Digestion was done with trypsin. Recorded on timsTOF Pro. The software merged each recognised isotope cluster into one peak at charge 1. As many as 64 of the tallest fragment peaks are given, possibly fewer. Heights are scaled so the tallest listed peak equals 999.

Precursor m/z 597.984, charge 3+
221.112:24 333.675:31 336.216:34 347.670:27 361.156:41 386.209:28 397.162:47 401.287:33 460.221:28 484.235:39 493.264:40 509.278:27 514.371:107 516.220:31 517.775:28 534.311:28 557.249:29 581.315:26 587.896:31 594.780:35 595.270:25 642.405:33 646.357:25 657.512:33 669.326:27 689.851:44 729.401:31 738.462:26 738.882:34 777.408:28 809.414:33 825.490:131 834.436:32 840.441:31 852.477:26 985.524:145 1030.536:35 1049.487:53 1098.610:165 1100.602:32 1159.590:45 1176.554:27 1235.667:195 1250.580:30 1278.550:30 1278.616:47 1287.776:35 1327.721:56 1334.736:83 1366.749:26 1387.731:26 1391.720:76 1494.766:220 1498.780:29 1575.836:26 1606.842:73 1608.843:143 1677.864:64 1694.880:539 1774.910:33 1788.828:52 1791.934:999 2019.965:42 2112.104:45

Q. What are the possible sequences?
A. PSLC(cam)VHLC(cam)SSHLLLR
Confidence in the match: 0.99

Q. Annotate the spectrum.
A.
401.287 y3
514.371 y4
738.462 y6
825.490 y7
985.524 y8
493.264 y8++
1098.610 y9
1235.667 y10
1334.736 y11
1494.766 y12
1694.880 y14
347.670 b6++
809.414 b14++
738.882 y12-H2O++
1677.864 y14-NH3
1791.934 p
361.156 int SLC(cam)
397.162 int C(cam)VH
460.221 int SLC(cam)V

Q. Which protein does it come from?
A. HEAT repeat-containing protein 5B (Heatr5b, Q8C547), residues 1069 to 1083.